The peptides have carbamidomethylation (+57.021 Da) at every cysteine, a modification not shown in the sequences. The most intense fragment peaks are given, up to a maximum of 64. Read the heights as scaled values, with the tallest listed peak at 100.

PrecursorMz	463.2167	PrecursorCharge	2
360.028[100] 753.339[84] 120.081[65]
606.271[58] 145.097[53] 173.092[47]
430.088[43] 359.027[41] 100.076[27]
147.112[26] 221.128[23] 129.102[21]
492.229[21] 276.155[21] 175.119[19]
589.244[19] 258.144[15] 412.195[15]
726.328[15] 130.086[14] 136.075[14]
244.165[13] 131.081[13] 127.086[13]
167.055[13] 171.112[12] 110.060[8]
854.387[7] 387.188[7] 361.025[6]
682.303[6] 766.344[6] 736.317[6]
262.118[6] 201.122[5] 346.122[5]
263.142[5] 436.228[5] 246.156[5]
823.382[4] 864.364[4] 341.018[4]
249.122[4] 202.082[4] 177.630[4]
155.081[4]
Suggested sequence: ATFNSEEK 0.99
Formula: C39H60N10O16; Mass error: -0.0 ppm; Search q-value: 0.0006; Measured neutral mass: 924.419 Da
Identified fragments: 753.339 = y6, 120.081 = Imm-F, 606.271 = y5, 145.097 = a2, 173.092 = b2, 147.112 = y1, 221.128 = internal TF-CO, 129.102 = y1-H2O, 492.229 = y4, 276.155 = y2, 589.244 = y5-NH3, 258.144 = y2-H2O, 130.086 = y1-NH3, 854.387 = y7, 387.188 = y3-H2O, 736.317 = y6-NH3, 262.118 = internal FN, 346.122 = internal SEE, 249.122 = internal TF, 202.082 = internal NS, 155.081 = b2-H2O

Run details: Protease used: trypsin. MS instrument: Q Exactive HF.